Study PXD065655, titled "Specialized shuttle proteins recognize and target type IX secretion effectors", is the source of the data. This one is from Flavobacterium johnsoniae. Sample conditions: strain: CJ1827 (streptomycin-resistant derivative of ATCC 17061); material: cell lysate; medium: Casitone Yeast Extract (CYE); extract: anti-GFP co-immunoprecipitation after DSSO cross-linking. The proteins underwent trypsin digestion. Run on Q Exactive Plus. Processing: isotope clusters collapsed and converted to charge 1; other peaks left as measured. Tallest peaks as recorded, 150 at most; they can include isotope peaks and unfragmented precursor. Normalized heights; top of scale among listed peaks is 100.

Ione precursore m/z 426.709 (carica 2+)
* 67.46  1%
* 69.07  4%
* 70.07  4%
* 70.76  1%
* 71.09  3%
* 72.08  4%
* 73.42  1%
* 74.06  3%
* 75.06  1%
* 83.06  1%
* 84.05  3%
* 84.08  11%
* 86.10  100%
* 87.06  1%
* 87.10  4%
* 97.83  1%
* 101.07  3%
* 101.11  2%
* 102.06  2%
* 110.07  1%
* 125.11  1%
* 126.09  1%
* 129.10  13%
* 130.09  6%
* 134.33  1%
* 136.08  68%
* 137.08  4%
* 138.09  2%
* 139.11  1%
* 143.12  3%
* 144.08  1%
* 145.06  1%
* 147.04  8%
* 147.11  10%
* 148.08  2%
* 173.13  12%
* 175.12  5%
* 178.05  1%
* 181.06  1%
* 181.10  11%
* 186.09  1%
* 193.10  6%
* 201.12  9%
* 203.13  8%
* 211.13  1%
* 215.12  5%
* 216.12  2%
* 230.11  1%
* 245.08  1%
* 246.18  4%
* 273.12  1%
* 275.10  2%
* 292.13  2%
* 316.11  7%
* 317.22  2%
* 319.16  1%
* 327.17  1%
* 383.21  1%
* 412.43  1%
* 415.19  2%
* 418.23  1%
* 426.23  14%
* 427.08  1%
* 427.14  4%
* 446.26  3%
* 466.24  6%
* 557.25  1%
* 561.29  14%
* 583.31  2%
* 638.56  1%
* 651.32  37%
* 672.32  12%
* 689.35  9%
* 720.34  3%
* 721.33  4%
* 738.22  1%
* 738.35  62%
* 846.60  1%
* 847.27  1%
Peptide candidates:
- YQDEAVK 99%
PTMs: none
Calculated mass: 851.4025 Da
Bonds covered: 6 of 6
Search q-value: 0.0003
Source protein: LysM domain-containing protein (SAMN05444388_105125, A0A1M5NU33)
Order not shown by the fragments: none
Peaks accounted for:
136.08  imm(Y)
561.29  y5+
129.10  y1-H2O+
672.32  y6-NH3+
84.08  imm(K-NH3)
147.11  y1+
689.35  y6+
316.11  int DEA
130.09  y1-NH3+
137.08  imm(Y) 13C
246.18  y2+
72.08  imm(V)
101.07  imm(Q)
84.05  imm(E-H2O)
446.26  y4+
317.22  y3+
275.10  b2-NH3+
102.06  imm(E)
292.13  b2+
101.11  imm(K)